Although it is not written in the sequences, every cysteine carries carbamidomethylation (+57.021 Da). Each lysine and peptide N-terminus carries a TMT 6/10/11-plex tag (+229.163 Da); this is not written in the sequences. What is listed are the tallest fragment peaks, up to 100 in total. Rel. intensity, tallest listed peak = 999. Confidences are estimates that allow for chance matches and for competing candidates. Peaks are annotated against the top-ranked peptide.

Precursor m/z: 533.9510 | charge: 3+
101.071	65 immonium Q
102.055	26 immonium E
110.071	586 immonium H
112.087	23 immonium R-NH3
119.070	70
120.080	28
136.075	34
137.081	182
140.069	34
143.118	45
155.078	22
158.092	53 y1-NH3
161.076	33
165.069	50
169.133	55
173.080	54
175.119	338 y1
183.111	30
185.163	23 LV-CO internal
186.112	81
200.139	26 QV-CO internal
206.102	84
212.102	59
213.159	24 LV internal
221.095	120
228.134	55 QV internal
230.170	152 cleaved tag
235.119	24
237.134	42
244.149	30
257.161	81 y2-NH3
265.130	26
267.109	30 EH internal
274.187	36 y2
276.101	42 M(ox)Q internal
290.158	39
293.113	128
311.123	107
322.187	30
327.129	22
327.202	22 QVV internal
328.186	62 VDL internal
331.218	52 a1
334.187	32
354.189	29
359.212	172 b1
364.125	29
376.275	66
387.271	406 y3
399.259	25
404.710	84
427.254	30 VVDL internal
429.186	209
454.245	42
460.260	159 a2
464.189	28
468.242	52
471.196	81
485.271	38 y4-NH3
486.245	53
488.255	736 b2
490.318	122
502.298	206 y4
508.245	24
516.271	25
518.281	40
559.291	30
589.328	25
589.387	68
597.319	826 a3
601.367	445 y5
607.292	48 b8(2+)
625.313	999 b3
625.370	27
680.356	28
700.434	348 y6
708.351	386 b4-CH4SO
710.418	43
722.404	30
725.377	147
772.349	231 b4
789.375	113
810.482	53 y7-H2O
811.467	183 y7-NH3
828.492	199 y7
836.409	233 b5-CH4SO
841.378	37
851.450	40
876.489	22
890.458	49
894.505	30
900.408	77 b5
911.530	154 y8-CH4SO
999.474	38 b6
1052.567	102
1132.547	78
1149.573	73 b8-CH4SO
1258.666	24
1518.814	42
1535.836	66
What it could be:
* EEHM(ox)QVVDLVR (0.99)
Bonds covered: 10 of 10 | Source protein: Na(+)/H(+) exchange regulatory cofactor NHE-RF3 (PDZK1, Q5T2W1) | Precursor neutral mass: 1598.831 Da

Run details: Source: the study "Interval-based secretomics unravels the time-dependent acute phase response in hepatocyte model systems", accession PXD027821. The sample analysed here came from Homo sapiens. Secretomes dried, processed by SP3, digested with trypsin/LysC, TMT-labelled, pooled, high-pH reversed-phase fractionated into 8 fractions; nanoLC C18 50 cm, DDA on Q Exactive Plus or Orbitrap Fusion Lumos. Sample details: material: secretome (cell culture supernatant). The digestion used trypsin.